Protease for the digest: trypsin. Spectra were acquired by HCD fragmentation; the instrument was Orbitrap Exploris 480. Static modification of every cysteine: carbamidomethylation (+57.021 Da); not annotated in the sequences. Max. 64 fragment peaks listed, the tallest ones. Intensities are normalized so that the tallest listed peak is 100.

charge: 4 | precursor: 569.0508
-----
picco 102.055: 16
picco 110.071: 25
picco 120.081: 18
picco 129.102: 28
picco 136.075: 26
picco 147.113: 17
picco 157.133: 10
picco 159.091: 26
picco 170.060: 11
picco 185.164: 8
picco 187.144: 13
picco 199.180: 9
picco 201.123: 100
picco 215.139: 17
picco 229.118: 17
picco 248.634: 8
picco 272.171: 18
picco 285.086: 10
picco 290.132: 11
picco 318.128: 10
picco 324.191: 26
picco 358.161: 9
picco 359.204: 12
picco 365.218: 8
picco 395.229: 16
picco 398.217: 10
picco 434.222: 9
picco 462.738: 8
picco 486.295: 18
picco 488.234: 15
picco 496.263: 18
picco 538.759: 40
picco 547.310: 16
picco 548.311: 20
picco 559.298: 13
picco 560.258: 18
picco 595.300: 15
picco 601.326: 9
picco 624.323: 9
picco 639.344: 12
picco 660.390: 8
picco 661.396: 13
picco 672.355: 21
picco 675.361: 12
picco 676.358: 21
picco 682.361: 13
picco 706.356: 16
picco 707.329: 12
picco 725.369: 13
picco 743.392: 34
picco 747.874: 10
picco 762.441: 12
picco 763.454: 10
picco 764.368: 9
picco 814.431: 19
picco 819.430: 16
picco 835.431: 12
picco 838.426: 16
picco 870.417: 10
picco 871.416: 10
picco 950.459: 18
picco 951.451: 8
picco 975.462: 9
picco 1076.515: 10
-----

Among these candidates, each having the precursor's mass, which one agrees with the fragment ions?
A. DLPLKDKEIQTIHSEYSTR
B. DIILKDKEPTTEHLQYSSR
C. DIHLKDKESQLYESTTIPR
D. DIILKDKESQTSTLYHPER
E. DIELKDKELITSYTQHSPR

E = DIELKDKELITSYTQHSPR. Per candidate, the matched b and y ions number 2 for A, 2 for B, 4 for C, 3 for D and 15 for E.

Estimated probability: 0.99
Peaks accounted for: {"a2+": 201.123, "y9++": 538.759, "imm(Y)": 136.075, "imm(H)": 110.071, "y4+": 496.263, "y2+": 272.171, "b2+": 229.118, "imm(E)": 102.055, "y10++": 595.300, "y8++": 488.234, "y17+++": 682.361, "y6+": 725.369, "y3+": 359.204, "y16+++": 639.344, "y9+": 1076.515, "y7-H2O+ iso1": 871.416, "y7-H2O+": 870.417, "b3+": 358.161, "y5+": 624.323, "y8+": 975.462, "y4++": 248.634}
Probable second peptide in the scan: LFHPSTGEATLIEGTK (3+, m/z 567.63): y1+ 147.113, b3+ 398.217, y4+ 434.222, y5+ 547.310, y6+ 660.390